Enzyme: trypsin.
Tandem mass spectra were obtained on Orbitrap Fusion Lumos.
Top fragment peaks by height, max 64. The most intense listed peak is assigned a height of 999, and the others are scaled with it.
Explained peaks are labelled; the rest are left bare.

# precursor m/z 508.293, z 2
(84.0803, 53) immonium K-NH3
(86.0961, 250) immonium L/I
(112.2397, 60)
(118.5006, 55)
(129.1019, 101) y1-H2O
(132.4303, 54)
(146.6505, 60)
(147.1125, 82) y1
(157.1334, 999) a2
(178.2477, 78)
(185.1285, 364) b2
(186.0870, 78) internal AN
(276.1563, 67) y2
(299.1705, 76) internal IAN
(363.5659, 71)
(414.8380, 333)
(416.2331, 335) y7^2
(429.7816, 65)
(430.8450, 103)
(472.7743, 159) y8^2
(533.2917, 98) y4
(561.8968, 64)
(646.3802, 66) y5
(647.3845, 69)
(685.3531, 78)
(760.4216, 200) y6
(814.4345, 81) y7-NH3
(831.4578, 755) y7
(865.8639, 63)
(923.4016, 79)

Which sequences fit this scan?
1. AIANIKEEK	high

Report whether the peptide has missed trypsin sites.
It contains 1, located after K6.

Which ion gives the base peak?
For m/z 157.1334, the assignment is a2: the first 2 residues (AI), charge 1+, minus CO.

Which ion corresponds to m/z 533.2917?
The ion y4 accounts for m/z 533.2917: the last 4 residues (KEEK), charge 1+.

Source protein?
NigD-like protein (D2S45_02365, A0A424ZA30), residues 118 to 126; it is shared, with other genes numbering 13.